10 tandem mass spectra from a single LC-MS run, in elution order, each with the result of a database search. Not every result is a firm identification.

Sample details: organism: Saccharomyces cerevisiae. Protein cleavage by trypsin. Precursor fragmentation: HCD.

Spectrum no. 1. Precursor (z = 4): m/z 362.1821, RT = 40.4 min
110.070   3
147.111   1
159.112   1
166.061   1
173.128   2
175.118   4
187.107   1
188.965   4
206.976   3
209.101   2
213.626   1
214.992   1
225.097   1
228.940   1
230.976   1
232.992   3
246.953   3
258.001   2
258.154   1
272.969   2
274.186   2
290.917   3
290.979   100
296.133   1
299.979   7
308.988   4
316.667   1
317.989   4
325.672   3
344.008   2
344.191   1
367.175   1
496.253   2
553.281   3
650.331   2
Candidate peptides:
1. AHSISHVPGTHM(ox)R 90%
Annotated peaks: 175.12 = y1+, 209.10 = b2+, 296.13 = b3+, 496.25 = b5+, 258.15 = y2-CH4SO+, 553.28 = y5-CH4SO+, 110.07 = immonium H

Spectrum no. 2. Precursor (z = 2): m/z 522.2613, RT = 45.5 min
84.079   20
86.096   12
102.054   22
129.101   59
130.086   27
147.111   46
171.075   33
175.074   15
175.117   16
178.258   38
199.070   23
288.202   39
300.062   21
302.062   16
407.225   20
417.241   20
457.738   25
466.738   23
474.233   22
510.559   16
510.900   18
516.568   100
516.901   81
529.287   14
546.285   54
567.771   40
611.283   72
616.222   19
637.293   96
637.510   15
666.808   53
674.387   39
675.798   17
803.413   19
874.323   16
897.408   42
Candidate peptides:
1. TRSEYPYK 85%
Annotated peaks: 147.11 = y1+, 407.23 = y3+, 474.23 = b4+, 637.29 = b5+, 897.41 = b7+, 129.10 = y1-H2O+, 130.09 = y1-NH3+, 84.08 = immonium K-NH3, 102.05 = immonium E

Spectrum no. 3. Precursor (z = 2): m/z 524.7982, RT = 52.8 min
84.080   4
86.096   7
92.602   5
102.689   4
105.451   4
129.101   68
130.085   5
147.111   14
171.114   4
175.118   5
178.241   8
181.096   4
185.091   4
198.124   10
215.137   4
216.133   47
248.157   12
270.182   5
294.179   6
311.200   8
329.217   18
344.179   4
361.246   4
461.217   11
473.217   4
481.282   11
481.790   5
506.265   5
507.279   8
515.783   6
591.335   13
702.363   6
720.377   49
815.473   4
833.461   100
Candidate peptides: no reliable match

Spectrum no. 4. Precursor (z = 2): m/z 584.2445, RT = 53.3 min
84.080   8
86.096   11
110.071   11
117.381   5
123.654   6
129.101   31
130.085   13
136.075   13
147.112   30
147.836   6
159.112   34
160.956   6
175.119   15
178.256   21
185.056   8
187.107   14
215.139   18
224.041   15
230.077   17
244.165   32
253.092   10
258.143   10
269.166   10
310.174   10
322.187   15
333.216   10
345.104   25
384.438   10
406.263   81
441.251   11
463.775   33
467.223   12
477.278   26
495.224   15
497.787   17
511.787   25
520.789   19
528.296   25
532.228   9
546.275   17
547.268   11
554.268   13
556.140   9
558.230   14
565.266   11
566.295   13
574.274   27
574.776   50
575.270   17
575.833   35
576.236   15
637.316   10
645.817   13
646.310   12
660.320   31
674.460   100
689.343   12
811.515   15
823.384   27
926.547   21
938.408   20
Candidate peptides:
1. DNDYNSHFR 99%
Annotated peaks: 175.12 = y1+, 322.19 = y2+, 546.28 = y4+, 660.32 = y5+, 823.38 = y6+, 938.41 = y7+, 230.08 = b2+, 345.10 = b3+, 110.07 = immonium H, 136.08 = immonium Y

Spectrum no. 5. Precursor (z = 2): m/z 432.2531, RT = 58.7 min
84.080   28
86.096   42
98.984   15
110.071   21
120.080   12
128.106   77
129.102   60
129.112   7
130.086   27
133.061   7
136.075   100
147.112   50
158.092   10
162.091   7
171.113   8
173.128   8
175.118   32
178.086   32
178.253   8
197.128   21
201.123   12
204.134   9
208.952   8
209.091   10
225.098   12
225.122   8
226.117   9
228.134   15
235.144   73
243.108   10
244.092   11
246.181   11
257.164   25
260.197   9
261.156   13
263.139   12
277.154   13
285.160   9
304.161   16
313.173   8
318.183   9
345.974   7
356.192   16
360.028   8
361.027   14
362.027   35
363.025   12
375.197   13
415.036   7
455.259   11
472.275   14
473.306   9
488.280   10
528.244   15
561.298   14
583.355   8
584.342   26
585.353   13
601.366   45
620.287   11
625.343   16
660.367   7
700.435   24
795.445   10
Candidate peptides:
1. YVQNIVK 99%
Annotated peaks: 147.11 = y1+, 246.18 = y2+, 473.31 = y4+, 601.37 = y5+, 700.44 = y6+, 263.14 = b2+, 129.10 = y1-H2O+, 130.09 = y1-NH3+, 584.34 = y5-NH3+, 235.14 = a2+, 356.19 = int QNI, 455.26 = int VQNI, 84.08 = immonium K-NH3, 86.10 = immonium L/I, 136.08 = immonium Y

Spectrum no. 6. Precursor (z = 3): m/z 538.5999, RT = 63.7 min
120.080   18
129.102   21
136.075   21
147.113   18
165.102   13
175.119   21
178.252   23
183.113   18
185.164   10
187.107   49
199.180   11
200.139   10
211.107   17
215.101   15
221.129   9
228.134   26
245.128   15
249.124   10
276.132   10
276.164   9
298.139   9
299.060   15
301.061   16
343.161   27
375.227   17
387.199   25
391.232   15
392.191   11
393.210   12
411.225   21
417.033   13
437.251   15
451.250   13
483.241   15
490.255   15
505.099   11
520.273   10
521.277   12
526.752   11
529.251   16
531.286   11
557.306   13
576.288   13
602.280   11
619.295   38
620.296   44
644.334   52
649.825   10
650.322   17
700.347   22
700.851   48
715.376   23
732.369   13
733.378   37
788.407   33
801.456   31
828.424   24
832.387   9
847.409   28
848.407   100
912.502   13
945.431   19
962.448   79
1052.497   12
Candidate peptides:
1. DVTFVSHC[+71.0371]GIAHTR 90%
Annotated peaks: 175.12 = y1+, 276.16 = y2+, 828.42 = y7+, 483.24 = y8++, 1052.50 = y9+, 526.75 = y9++, 576.29 = y10++, 649.83 = y11++, 700.35 = y12++, 215.10 = b2+, 298.14 = b3-H2O+, 187.11 = a2+, 120.08 = immonium F

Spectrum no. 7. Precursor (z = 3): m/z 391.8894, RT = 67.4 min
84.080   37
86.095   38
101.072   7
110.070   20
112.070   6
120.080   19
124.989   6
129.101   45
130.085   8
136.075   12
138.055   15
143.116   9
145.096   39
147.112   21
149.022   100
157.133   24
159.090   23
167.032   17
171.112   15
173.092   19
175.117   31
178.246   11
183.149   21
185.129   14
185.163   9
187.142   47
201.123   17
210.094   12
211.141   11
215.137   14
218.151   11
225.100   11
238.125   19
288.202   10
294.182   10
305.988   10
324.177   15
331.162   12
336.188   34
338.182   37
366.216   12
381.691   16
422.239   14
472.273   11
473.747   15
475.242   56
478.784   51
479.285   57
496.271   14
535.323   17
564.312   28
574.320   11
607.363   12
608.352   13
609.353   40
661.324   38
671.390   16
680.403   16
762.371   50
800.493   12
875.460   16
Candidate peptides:
1. KVALTWHYR 99%
Annotated peaks: 175.12 = y1+, 338.18 = y2+, 475.24 = y3+, 238.13 = y3++, 661.32 = y4+, 331.16 = y4++, 762.37 = y5+, 381.69 = y5++, 875.46 = y6+, 473.75 = y7++, 211.14 = b2-NH3+, 84.08 = immonium K-NH3, 86.10 = immonium L/I, 110.07 = immonium H, 136.08 = immonium Y, 159.09 = immonium W

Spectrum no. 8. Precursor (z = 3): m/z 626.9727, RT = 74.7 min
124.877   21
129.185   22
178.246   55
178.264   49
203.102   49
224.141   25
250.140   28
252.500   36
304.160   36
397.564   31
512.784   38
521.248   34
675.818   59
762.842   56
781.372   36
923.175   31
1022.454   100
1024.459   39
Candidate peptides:
1. QLLC[+71.0371]GASIGTMDADKER 90%
Annotated peaks: 304.16 = y2+, 1022.45 = y9+, 675.82 = y13++, 762.84 = y14++, 224.14 = b2-H2O+

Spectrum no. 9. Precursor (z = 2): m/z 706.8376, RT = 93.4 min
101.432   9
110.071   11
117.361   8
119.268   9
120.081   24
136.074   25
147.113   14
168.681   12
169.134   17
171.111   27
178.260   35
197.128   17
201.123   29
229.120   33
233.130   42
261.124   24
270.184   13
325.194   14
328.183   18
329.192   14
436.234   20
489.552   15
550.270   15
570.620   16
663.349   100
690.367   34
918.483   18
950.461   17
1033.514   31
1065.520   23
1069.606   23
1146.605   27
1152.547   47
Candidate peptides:
1. M[+15.9949]LSDC[+71.0371]LLNNFR 90%
Annotated peaks: 436.23 = y3+, 550.27 = y4+, 663.35 = y5+, 1065.52 = y8+, 1152.55 = y9+, 261.12 = b2+, 197.13 = b2-CH4SO+, 233.13 = a2+, 120.08 = immonium F

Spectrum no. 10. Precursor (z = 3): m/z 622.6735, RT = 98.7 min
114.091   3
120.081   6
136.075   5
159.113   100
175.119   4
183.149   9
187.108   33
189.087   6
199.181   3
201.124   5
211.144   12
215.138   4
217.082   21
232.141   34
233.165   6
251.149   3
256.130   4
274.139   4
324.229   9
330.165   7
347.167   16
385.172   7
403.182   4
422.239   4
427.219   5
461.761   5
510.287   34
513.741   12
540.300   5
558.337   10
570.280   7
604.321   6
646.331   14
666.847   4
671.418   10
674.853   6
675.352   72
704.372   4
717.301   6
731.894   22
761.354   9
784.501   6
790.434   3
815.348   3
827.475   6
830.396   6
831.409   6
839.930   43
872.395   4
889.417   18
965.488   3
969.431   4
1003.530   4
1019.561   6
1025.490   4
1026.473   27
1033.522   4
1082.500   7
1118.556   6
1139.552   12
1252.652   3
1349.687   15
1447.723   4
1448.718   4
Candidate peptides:
1. FLEHC[+71.0371]NPGLILVNLGR 90%
Annotated peaks: 175.12 = y1+, 232.14 = y2+, 558.34 = y5+, 671.42 = y6+, 784.50 = y7+, 815.35 = b6+, 969.43 = b8+, 1082.50 = b9+, 704.37 = b12++, 646.33 = b11-NH3++, 233.17 = a2+, 120.08 = immonium F